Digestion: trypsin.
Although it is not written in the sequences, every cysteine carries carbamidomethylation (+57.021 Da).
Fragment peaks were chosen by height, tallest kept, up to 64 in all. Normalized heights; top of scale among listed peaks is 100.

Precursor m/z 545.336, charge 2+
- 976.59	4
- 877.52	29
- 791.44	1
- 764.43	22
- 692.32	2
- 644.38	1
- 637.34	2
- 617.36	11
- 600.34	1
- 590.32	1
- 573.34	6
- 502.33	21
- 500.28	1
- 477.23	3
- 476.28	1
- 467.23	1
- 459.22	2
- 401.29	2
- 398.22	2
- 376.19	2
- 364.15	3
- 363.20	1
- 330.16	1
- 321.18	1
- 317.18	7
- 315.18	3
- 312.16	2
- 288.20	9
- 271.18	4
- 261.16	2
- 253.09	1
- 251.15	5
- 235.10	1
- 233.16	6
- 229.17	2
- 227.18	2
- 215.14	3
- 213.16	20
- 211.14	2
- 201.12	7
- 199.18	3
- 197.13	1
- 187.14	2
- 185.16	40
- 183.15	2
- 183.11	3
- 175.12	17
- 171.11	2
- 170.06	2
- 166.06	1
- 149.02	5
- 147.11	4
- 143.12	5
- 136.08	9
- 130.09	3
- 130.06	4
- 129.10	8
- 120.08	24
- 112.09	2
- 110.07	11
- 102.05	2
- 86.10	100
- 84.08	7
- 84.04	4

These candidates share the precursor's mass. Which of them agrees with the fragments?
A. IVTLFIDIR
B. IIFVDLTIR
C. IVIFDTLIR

The answer is C.

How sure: near certain, 99%
Labelled peaks: immonium L/I (86.10), immonium R-NH3 (112.09), immonium F (120.08), y1 (175.12), a2 (185.16), int. TL-CO (187.14), int. TL-H2O (197.13), int. LI-CO (199.18), b2 (213.16), int. TL (215.14), int. LI (227.18), int. IF-CO (233.16), int. IF (261.16), y2-NH3 (271.18), y2 (288.20), int. DTL-H2O (312.16), int. DTL (330.16), int. FDT (364.15), int. IFD (376.19), y3 (401.29), int. IFDT (477.23), y4 (502.33), y5-NH3 (600.34), y5 (617.36), y6 (764.43), y7 (877.52), y8 (976.59)